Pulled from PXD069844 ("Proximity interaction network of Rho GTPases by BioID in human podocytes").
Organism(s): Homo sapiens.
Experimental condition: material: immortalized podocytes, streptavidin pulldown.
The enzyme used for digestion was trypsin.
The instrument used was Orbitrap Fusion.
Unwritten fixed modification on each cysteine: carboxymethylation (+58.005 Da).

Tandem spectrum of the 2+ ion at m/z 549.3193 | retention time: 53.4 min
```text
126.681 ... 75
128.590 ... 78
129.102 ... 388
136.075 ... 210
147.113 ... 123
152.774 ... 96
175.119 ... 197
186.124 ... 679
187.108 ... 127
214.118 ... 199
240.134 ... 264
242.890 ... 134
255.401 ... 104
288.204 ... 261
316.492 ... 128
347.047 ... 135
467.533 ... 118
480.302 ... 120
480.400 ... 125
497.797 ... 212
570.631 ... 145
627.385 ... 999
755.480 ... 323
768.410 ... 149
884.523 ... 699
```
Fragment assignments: 175.119 [y1 +R], 288.204 [y2 +L], 627.385 [y5 +PLE], 755.480 [y6 +K], 884.523 [y7 +E], 214.118 [b2 +NV], 186.124 [a2]
Best match: NVEKPLELR (confidence 0.99)
Modified residues: none | Theoretical neutral mass: 1096.6241 Da | Error: -0.0 ppm | Intensity explained: 55% | Species: Homo sapiens | Measured neutral mass: 1096.624 Da